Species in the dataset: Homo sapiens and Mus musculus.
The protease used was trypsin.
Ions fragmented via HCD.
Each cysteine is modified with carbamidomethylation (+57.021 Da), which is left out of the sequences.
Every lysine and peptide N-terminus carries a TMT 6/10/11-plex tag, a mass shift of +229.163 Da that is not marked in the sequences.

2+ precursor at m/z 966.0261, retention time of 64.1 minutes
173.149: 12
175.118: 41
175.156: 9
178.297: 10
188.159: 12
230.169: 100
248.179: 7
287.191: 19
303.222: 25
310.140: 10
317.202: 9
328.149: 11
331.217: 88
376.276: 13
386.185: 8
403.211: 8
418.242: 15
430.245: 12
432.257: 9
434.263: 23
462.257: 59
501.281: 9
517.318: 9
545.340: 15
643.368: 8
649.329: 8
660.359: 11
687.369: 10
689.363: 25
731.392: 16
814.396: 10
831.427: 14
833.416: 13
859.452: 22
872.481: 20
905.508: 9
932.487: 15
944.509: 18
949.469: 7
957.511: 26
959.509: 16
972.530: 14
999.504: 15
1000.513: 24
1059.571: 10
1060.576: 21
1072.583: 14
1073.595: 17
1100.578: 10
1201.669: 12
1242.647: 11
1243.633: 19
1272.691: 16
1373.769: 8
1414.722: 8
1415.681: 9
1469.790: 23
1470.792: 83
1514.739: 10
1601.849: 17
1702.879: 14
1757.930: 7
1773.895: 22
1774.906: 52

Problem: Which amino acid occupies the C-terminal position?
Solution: The residue is arginine (R).

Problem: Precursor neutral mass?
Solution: 1930.038 Da; that is (m/z − 1.00728) times 2.

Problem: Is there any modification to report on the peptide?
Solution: No.

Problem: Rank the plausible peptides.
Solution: TMPTAQLSPTEISAVR 99%

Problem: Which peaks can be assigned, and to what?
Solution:
175.118 y1
230.169 cleaved tag
303.222 a1
310.140 internal PTE-H2O
328.149 internal PTE
331.217 b1
432.257 y4
434.263 a2
462.257 b2
545.340 y5
660.359 b4
731.392 b5
859.452 b6
872.481 y8
957.511 p-NH3++
959.509 y9
972.530 b7
1059.571 b8
1072.583 y10
1073.595 y10 13C
1469.790 y14